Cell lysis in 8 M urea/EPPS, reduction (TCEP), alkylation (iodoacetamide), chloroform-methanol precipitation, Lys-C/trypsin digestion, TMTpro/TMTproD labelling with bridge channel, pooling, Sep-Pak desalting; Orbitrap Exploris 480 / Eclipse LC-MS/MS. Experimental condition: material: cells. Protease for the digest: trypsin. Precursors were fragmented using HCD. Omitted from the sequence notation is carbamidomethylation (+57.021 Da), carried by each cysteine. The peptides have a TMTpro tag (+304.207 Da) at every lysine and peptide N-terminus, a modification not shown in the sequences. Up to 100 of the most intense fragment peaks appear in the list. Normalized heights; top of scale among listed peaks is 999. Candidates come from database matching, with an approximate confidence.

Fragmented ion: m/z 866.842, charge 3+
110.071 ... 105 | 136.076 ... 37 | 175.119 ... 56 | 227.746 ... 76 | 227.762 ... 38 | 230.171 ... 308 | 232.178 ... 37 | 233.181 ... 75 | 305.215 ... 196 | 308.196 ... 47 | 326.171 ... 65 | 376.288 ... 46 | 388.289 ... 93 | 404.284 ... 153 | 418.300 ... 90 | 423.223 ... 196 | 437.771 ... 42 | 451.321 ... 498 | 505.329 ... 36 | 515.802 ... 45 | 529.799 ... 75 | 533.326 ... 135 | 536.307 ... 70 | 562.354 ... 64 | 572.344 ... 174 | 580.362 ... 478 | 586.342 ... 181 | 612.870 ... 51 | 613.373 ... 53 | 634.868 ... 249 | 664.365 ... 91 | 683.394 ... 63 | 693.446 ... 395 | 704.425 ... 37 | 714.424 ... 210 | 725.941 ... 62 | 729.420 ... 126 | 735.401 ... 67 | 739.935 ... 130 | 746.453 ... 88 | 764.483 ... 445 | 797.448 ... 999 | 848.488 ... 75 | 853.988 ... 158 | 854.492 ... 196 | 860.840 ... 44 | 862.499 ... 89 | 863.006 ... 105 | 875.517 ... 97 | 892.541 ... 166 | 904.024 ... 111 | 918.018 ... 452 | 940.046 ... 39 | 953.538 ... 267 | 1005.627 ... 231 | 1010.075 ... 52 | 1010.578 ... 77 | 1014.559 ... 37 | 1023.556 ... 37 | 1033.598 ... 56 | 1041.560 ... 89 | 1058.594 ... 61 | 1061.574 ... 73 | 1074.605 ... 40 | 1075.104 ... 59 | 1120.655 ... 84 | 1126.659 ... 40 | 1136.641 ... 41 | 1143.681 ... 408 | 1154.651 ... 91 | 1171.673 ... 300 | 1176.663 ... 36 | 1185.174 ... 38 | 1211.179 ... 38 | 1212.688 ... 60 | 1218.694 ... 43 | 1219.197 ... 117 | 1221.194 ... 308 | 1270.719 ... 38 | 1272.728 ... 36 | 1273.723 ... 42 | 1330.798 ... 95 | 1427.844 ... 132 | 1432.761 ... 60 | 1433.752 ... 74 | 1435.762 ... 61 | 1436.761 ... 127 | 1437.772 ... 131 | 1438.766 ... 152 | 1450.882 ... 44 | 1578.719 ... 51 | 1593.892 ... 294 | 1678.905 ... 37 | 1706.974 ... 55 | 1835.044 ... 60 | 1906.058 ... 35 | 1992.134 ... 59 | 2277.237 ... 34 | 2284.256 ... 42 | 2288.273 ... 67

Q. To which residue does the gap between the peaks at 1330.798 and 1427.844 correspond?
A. The residue matching the gap of 97.046 is proline (P), residue mass 97.053.

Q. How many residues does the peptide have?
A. Its length is 19 residues.

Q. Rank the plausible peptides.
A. VEGRPGASLPPLDLQALEK (secure)

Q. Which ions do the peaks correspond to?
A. 305.215 = whole tag; 308.196 = int(LPP); 326.171 = int(PLD); 376.288 = a1+; 404.284 = b1+; 423.223 = int(PPLD); 437.771 = y5-H2O++; 451.321 = y1+; 505.329 = a2+; 529.799 = b8++; 533.326 = b2+; 536.307 = int(PPLDL); 562.354 = a3+; 580.362 = y2+; 586.342 = b9++; 634.868 = b10++; 664.365 = int(PPLDLQ); 683.394 = b11++; 693.446 = y3+; 714.424 = y10++; 729.420 = b4-NH3+; 739.935 = b12++; 746.453 = b4+; 764.483 = y4+; 797.448 = b13++; 853.988 = b14++; 854.492 = b14++ iso1; 860.840 = prec-H2O+++; 875.517 = y5-NH3+; 892.541 = y5+; 918.018 = b15++; 953.538 = b16++; 1005.627 = y6+; 1010.075 = b17++; 1010.578 = b17++ iso1; 1033.598 = y17++; 1041.560 = b8-NH3+; 1058.594 = b8+; 1074.605 = b18++; 1075.104 = b18++ iso1; 1120.655 = y7+; 1143.681 = a9+; 1154.651 = b9-NH3+; 1171.673 = b9+; 1330.798 = y9+; 1427.844 = y10+; 1593.892 = b13+; 1706.974 = b14+; 1835.044 = b15+; 1906.058 = b16+; 1992.134 = y16-NH3+

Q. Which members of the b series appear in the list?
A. b1, b2, b4, b8, b9, b10, b11, b12, b13, b14, b15, b16, b17 and b18.

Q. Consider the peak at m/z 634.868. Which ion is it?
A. You are looking at b10++ at m/z 634.868, which corresponds to the first 10 residues (VEGRPGASLP), charge 2+.

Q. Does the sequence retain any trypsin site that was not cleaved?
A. None.